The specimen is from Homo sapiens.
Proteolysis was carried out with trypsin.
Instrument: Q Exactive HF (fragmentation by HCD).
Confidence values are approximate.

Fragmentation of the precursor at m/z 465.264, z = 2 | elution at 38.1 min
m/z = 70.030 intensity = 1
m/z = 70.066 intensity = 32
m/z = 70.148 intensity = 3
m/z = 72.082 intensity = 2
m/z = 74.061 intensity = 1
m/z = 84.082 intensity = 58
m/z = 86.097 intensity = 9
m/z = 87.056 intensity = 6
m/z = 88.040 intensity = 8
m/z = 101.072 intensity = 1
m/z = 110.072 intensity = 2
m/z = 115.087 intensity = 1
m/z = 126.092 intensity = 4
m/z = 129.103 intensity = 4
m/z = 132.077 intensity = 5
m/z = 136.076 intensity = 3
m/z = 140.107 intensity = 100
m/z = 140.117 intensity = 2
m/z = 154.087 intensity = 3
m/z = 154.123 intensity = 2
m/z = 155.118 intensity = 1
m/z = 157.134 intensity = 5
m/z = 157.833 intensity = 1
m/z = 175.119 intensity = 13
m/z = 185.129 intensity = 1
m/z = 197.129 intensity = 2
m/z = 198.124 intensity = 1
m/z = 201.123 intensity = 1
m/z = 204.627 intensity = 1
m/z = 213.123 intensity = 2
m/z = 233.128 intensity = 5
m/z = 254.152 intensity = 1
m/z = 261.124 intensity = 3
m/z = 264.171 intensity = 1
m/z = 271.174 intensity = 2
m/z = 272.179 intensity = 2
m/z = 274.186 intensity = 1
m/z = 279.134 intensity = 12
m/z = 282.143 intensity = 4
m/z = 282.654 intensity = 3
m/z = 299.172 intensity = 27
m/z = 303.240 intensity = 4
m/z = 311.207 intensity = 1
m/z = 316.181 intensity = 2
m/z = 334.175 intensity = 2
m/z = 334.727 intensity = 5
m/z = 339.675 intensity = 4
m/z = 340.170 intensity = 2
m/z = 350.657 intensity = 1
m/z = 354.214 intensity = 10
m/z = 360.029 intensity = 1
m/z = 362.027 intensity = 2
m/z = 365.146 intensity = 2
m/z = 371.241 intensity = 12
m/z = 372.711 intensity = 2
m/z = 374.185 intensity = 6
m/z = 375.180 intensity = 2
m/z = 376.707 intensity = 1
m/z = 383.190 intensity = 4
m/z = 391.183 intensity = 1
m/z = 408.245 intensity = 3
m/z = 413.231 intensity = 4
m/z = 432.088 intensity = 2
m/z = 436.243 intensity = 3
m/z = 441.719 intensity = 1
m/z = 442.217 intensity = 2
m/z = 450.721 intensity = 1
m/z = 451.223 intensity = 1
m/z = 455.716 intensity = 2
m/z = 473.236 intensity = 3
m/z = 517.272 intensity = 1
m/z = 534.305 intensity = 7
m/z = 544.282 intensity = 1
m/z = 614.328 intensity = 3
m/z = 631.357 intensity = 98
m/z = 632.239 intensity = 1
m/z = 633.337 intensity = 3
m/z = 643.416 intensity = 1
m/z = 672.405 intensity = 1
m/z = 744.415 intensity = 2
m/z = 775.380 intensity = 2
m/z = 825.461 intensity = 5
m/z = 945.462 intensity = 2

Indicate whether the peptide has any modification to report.
Yes, modified as follows: propionylation on K2.

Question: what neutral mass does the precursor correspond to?
Result 928.513 Da; calc: (m/z − 1.00728) × 2.

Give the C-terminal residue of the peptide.
R (arginine).

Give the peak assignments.
175.119 y1 +R, 274.186 y2 +V, 371.241 y3 +P, 534.305 y4 +Y, 631.357 y5 +P, 316.181 y5++, 408.245 y6++ +K[+56.0262], 299.172 b2 +NK[+56.0262], 354.214 y3-NH3, 517.272 y4-NH3, 614.328 y5-NH3, 282.143 b2-NH3, 87.056 a1, 271.174 a2, 197.129 int PV, 233.128 int PY-CO, 261.124 int PY, 70.066 Imm-P, 72.082 Imm-V, 136.076 Imm-Y

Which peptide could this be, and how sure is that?
* NK[+56.0262]PYPVR: 90%